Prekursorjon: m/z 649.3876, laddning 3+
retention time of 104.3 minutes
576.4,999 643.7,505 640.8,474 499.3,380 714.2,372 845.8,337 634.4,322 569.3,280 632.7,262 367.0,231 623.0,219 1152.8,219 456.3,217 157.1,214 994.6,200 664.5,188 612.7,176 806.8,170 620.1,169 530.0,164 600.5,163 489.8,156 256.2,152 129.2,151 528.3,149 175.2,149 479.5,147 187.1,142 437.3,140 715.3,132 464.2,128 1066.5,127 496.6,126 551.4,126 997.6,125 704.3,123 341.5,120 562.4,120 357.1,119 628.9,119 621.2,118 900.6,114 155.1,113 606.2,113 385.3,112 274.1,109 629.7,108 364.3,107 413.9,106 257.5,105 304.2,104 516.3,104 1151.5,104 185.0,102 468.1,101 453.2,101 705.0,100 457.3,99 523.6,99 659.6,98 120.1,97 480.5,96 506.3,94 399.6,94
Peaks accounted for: a2 = 187.1, y4-NH3 = 385.3, y9++ = 499.3, b6 = 569.3, y11++ = 576.4, y6 = 600.5, y12++ = 632.7, prec-H2O+++ = 643.7, y7 = 714.2, y7 M+1 = 715.3, y8 or b18++ = 900.6, y9 = 997.6, y11 = 1151.5
Candidates, best first: {"LTVIAAILPGPWNPTLAAK": "90%"}
Modified residues: none
Calculated monoisotopic mass: 1945.1401 Da
Error: +0.5 ppm
Share of listed intensity explained: 33%
Backbone bonds with an ion: 6 of 18

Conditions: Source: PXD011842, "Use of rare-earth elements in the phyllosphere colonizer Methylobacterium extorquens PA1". Biological source: Methylorubrum extorquens PA1. Recorded for this sample: strain: PA1; material: bacterial cells; setting: in planta (Arabidopsis thaliana phyllosphere). The peptides result from digestion with trypsin. The fragmentation method was HCD, and the measurements were made on Orbitrap Fusion. Fragment tolerance: 0.5 m/z.